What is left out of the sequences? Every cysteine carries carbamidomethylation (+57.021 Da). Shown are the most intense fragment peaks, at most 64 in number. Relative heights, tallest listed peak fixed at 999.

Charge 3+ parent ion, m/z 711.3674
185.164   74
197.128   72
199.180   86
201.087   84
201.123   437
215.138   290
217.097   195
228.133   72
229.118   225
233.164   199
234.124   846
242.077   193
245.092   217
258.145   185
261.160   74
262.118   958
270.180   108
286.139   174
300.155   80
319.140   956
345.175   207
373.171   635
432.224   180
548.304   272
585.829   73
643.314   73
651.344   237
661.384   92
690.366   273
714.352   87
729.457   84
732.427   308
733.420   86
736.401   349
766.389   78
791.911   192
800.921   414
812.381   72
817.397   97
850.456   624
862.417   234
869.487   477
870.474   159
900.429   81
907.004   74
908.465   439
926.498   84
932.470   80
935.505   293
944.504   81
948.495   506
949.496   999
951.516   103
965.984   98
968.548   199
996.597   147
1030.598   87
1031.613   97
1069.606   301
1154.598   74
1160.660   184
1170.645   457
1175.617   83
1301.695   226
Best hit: NFGIVEGLMTTVHAITATQK isolated at M+1 (prob. 0.90)
PTMs: none
Calculated mass: 2130.1143 Da
Taxon: Homo sapiens
Residues the ladder does not order: N1-F2, G7-L8, T16-K20
Assigned peaks:
548.304	y(5)
661.384	y(6) +I
732.427	y(7) +A
869.487	y(8) +H
968.548	y(9) +V
1069.606	y(10) +T
1170.645	y(11) +T
585.829	y(11)²⁺
1301.695	y(12) +M
651.344	y(12)²⁺
736.401	y(14)²⁺ +GL
800.921	y(15)²⁺ +E
850.456	y(16)²⁺ +V
907.004	y(17)²⁺ +I
935.505	y(18)²⁺ +G
262.118	b(2) +NF
319.140	b(3) +G
432.224	b(4) +I
258.145	y(2)-NH3
951.516	y(9)-NH3
791.911	y(15)-H2O²⁺
926.498	y(18)-H2O²⁺
245.092	b(2)-NH3
643.314	b(6)-NH3
234.124	a(2)
197.128	int IT-H2O
201.123	int TV
215.138	int IT
229.118	int VE
270.180	int GIV
286.139	int VEG
300.155	int EGL

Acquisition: The sample is from Homo sapiens. Sample details: material: cell lysate tryptic digest; method: 1D RP UHPLC-MS/MS, 360 min gradient. The fragments were produced by HCD.